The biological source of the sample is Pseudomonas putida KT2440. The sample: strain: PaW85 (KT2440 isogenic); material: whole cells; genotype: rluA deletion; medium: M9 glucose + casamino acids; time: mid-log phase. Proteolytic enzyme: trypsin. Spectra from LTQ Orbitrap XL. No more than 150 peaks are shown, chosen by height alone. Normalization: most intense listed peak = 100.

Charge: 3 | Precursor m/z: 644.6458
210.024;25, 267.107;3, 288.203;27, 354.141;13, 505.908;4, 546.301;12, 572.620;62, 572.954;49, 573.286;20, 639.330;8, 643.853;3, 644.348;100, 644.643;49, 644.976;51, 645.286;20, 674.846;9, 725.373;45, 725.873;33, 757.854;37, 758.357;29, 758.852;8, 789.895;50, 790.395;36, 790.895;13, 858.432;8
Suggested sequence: SEHETAGEGRFNSIEIR (confidence 90%)
Modifications: none
Elemental formula: C80H126N26O30
Calculated monoisotopic mass: 1930.9133 Da
Precursor mass error: +1.2 ppm
From protein: UPF0502 protein PP_2442 (PP_2442, Q88K50)
Precursor neutral mass: 1930.916 Da
Order taken from the database: S1-E2, G7-E8, G9-E15, I16-R17
Marked peaks: 572.620 [y15^3] | 644.976 [precursor^3 M+1] | 789.895 [y14^2] | 572.954 [y15^3 M+1] | 644.643 [precursor^3] | 725.373 [y13^2] | 790.395 [y14^2 M+1] | 725.873 [y13^2 M+1] | 288.203 [y2] | 573.286 [y15^3 M+2] | 790.895 [y14^2 M+2] | 354.141 [b3] | 546.301 [y9^2] | 674.846 [y12^2] | 639.330 [y11^2] | 858.432 [y15^2] | 267.107 [internal EH]